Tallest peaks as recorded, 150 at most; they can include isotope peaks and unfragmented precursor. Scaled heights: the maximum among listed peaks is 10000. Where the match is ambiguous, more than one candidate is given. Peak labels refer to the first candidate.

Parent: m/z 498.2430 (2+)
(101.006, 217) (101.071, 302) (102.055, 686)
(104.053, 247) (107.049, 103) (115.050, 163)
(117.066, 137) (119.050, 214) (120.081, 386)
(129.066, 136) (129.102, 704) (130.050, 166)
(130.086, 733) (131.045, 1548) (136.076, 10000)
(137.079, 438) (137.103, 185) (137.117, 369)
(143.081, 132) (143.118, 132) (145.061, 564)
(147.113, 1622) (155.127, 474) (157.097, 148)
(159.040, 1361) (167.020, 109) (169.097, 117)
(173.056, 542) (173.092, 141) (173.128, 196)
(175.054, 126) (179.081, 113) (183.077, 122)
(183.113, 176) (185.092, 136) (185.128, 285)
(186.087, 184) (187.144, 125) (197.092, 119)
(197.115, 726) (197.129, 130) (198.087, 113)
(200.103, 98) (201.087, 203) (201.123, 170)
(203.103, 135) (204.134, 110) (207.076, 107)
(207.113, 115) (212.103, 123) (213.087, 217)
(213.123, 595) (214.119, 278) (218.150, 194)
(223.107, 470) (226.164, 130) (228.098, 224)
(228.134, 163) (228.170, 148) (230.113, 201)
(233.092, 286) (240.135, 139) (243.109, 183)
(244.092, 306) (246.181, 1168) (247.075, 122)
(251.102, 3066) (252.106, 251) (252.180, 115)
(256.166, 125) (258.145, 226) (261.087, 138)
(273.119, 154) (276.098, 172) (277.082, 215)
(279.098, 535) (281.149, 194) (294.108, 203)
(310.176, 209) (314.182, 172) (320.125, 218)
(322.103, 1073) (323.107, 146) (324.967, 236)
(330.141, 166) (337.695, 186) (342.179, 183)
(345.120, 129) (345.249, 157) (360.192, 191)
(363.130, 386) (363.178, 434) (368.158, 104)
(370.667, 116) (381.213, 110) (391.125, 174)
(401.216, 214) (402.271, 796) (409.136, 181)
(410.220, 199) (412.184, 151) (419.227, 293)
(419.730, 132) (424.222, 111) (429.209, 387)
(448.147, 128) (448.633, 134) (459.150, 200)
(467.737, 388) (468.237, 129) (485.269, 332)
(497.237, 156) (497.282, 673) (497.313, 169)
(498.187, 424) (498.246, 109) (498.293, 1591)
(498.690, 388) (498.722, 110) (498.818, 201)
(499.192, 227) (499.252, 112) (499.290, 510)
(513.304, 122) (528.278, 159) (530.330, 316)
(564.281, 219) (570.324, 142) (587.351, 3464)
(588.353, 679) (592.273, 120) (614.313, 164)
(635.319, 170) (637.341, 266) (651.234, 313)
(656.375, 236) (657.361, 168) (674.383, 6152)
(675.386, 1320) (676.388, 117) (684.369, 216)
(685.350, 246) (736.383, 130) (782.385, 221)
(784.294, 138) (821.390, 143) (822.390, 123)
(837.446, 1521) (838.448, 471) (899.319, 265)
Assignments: 147.113 -> y1+; 246.181 -> y2+; 345.249 -> y3+; 402.271 -> y4+; 530.330 -> y5+; 587.351 -> y6+; 674.383 -> y7+; 337.695 -> y7++; 837.446 -> y8+; 419.227 -> y8++; 159.040 -> b1+; 322.103 -> b2+; 409.136 -> b3+; 651.234 -> b6+; 129.102 -> y1-H2O+; 130.086 -> y1-NH3+; 228.170 -> y2-H2O+; 513.304 -> y5-NH3+; 570.324 -> y6-NH3+; 656.375 -> y7-H2O+; 657.361 -> y7-NH3+; 410.220 -> y8-H2O++; 391.125 -> b3-H2O+; 448.147 -> b4-H2O+; 131.045 -> a1+; 294.108 -> a2+; 498.246 -> precursor++; 117.066 -> int(SG-CO); 145.061 -> int(SG); 157.097 -> int(GV); 186.087 -> int(GQ); 223.107 -> int(YS-CO); 233.092 -> int(YS-H2O); 243.109 -> int(GQG); 251.102 -> int(YS); 256.166 -> int(GVV); 273.119 -> int(SGQ); 330.141 -> int(SGQG); 342.179 -> int(GQGV); 101.071 -> imm(Q); 136.076 -> imm(Y); 137.079 -> imm(Y) 13C; 252.106 -> int(YS) 13C; 323.107 -> b2+ 13C; 419.730 -> y8++ 13C; 588.353 -> y6+ 13C; 675.386 -> y7+ 13C; 676.388 -> y7+ 13C2; 838.448 -> y8+ 13C
Best match: [Carbamyl]-DYSGQGVVK (prob. 99%)
PTMs: carbamylation on the N-terminus
Formula: C42H66N12O16
Theoretical neutral mass: 994.4720 Da
Precursor error: -0.5 ppm
Intensity explained: 64%
Protein match: WD repeat-containing protein 1 (WDR1, O75083)
Position in protein: 397-405
Neutral mass: 994.471 Da

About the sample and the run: Taxonomy: Homo sapiens. Sample conditions: material: cells; strain: 143B.TK- and its rho0 derivative (mixed); method: SILAC labelling, Q Exactive; silac mix: rho0 cells versus parental 143B.TK- cells. The proteins underwent trypsin digestion. Precursors were fragmented using HCD.